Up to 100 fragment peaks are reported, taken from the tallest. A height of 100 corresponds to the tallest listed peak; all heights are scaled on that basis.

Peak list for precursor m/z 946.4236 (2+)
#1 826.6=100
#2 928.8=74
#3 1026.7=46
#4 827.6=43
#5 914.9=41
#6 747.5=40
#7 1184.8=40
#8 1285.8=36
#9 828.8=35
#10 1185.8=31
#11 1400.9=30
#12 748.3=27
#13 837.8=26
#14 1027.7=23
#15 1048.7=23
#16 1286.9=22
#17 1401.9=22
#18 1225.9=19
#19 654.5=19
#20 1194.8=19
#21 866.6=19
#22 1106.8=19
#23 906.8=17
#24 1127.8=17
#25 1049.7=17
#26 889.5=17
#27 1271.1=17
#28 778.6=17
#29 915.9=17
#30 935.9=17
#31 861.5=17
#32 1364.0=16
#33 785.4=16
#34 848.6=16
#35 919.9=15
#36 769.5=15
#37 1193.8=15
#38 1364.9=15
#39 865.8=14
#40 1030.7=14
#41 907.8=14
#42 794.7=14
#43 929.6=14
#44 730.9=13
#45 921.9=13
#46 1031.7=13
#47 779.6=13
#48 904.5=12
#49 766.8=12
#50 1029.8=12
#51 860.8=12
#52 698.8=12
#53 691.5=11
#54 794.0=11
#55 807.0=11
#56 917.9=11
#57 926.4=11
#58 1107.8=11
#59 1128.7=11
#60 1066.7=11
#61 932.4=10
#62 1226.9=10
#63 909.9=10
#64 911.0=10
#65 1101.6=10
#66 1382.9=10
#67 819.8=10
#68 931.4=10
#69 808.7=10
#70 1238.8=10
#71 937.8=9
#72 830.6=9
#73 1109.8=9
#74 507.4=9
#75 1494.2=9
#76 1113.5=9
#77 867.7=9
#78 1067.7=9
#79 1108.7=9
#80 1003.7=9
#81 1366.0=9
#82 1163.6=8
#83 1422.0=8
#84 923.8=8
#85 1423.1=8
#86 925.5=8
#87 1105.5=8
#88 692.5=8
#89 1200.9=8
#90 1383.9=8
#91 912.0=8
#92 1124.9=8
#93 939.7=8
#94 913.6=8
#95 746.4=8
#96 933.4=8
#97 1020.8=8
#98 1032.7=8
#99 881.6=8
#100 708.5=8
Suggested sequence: AFSWDTGTSIGDFEGSSK (near certain)
Modifications: none | Formula: C83H118N20O31 | Monoisotopic mass: 1890.8272 Da | Bonds covered: 10 of 17 | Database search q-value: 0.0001 | Observed mass: 1890.833 Da | Residues the ladder does not order: A1-W4, E14-K18
Peak labels:
ion	m/z
y8	826.6
y10	1026.7
y8 isotope	827.6
b7-H2O	747.5
y12	1184.8
y13	1285.8
y12 isotope	1185.8
y14	1400.9
y10 isotope	1027.7
b10-H2O	1048.7
y13 isotope	1286.9
y14 isotope	1401.9
y6	654.5
b8	866.6
y11	1127.8
b10-H2O isotope	1049.7
b8-H2O	848.6
y7	769.5
y11 isotope	1128.7
b10	1066.7
y14-H2O	1382.9
b12	1238.8
prec-H2O++	937.8
y11-H2O	1109.8
y5	507.4
b8 isotope	867.7
b10 isotope	1067.7
y14-H2O isotope	1383.9
y9	939.7
b6	708.5

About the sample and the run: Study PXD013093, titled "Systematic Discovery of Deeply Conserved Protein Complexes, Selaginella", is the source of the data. The sample was sourced from Selaginella moellendorffii. Protein digestion was performed with trypsin. Instrument: Orbitrap Fusion Lumos. Fragment tolerance: 0.5 m/z.